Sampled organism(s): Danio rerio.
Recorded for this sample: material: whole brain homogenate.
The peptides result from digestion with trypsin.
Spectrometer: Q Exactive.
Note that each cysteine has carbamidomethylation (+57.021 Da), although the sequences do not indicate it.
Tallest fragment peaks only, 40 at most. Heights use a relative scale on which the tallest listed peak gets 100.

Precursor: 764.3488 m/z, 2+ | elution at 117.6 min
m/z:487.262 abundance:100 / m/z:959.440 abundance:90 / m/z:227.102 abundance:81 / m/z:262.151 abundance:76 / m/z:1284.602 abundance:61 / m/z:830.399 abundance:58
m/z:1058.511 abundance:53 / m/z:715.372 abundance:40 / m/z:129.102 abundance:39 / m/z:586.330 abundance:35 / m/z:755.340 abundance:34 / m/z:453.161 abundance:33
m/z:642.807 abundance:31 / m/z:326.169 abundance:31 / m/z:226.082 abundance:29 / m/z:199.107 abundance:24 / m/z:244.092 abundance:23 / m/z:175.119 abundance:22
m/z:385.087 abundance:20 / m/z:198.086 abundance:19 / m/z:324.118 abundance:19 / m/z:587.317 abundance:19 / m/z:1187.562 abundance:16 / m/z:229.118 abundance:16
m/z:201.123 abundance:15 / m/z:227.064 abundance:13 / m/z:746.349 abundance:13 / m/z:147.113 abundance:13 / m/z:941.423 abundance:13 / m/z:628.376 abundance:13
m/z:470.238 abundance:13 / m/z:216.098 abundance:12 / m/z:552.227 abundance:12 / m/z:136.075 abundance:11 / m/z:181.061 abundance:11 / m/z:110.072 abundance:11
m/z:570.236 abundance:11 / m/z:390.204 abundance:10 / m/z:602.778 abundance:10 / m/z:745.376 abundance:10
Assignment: QDPEVEDEVPNTR (99%)
Chemical formula: C62H98N18O27; Calculated mass: 1526.6849 Da; Error: -1.2 ppm; Share of listed intensity explained: 77%; Bonds covered: 10 of 12; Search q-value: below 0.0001; Protein match: Small ribosomal subunit protein uS5m (mrps5, Q08C39); Organism: Danio rerio; Order not fixed by the main ion series: Q1-D2, N11-T12
Fragment matches: y1 = 175.119; y3 = 390.204; y4 = 487.262; y5 = 586.330; y6 = 715.372; y7 = 830.399; y8 = 959.440; y9 = 1058.511; y10 = 1187.562; y11 = 1284.602; y11(2+) = 642.807; b2 = 244.092; y4-NH3 = 470.238; y8-H2O = 941.423; b2-H2O = 226.082; b2-NH3 = 227.064; b3-NH3 = 324.118; b4-NH3 = 453.161; b5-NH3 = 552.227; a2 = 216.098; precursor-H2O(2+) = 755.340; int(PE-CO) = 199.107; int(EV-CO) = 201.123; int(PE) = 227.102; int(EV) = 229.118; int(PEV) = 326.169; int(PEVED) = 570.236